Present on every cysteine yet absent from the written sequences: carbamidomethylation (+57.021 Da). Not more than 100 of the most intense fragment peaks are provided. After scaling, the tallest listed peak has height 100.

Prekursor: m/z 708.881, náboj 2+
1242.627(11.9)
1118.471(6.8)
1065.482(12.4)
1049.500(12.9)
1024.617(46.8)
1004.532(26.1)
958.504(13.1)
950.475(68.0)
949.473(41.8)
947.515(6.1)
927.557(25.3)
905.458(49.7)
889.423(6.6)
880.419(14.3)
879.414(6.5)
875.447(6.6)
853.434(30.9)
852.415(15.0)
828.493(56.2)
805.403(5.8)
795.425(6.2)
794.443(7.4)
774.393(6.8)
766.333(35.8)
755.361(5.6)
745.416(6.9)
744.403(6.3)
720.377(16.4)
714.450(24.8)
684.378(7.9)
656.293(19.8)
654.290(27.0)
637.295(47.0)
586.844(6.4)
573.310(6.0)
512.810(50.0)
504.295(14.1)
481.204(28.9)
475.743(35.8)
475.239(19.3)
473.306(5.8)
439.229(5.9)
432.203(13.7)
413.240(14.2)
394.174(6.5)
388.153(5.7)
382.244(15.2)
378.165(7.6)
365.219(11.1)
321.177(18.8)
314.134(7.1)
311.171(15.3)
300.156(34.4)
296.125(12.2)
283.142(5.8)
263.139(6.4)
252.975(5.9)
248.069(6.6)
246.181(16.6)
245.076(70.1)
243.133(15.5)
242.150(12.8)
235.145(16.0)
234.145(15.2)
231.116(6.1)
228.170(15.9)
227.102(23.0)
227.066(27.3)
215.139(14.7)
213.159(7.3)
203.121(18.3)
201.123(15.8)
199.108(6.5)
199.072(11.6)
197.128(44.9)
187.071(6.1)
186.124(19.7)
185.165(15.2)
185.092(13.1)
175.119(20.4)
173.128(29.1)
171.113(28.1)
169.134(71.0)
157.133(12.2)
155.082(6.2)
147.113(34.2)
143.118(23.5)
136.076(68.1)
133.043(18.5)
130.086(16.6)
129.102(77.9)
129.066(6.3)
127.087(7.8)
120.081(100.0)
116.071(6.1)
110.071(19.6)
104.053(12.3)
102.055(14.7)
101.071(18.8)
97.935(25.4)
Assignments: {"147.113": "y(1) +K", "246.181": "y(2) +V", "473.306": "y(4) +QV", "714.450": "y(7) +GAI", "828.493": "y(8) +N", "927.557": "y(9) +V", "1024.617": "y(10) +P", "512.810": "y(10)++", "245.076": "b(2) +ED", "129.102": "y(1)-H2O", "130.086": "y(1)-NH3", "228.170": "y(2)-H2O", "504.295": "y(10)-NH3++", "227.066": "b(2)-H2O", "102.055": "a(1)", "242.150": "internal GAI", "311.171": "internal PVN", "439.229": "internal PVNGA", "101.071": "Imm-Q", "120.081": "Imm-F"}
Hits:
1. EDFPVNGAIQVVK via the M+1 peak (prob. 0.90)
Modifications: none
Elemental formula: C64H102N16O20
Theoretical neutral mass: 1414.7456 Da
Share of listed intensity explained: 32%
Observed mass: 1415.747 Da (M+1 peak)
Probably co-isolated: GKPVPESVYVDAIEGVCSSK, 3+, precursor 707.68. Ions: b(2) 186.124, y(2) 234.145, y(3) 321.177, b(4) 382.244, y(4) 481.204, y(6) 637.295, b(8) 794.443, y(10) 1065.482, b(12) 1242.627

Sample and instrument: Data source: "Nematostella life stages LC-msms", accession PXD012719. Sample species: Nematostella vectensis. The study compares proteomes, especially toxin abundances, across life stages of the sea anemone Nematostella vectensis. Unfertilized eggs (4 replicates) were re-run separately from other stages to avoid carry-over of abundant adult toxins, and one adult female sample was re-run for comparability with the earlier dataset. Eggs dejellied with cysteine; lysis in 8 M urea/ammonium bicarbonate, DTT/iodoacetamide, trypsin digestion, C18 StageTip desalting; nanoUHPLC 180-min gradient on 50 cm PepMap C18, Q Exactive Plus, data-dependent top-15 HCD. Digestion protease: trypsin. These are HCD spectra.